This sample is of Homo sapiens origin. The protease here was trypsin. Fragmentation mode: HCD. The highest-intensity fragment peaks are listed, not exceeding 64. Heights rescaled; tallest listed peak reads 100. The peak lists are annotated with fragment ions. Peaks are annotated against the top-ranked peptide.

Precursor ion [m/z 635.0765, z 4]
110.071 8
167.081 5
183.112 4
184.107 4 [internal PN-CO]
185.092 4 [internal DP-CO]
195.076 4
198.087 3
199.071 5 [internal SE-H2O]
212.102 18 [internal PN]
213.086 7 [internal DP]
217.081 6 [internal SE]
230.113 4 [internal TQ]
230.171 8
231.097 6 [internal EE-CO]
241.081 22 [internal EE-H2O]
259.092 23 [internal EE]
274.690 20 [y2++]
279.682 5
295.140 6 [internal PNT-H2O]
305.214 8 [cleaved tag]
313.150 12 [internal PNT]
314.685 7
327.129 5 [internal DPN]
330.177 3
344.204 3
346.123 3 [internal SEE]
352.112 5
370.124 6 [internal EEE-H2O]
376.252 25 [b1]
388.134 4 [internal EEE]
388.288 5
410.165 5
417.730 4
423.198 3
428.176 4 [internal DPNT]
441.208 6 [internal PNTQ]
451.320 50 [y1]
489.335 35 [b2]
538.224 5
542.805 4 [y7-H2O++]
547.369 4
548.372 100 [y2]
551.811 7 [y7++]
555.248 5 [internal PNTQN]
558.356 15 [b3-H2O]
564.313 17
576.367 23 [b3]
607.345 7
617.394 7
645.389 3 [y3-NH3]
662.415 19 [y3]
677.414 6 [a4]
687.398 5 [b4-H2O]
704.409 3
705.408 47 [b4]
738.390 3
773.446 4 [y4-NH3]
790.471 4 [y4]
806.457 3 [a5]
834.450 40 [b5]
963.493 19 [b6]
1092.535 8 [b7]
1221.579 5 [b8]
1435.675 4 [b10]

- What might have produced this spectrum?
  (+304.21)-AISEEEEEVDPNTQNPK(+304.21) (confident)

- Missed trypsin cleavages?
  No, none.

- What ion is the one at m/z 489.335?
  m/z 489.335 is due to b2, that is, the first 2 residues (AI), charge 1+.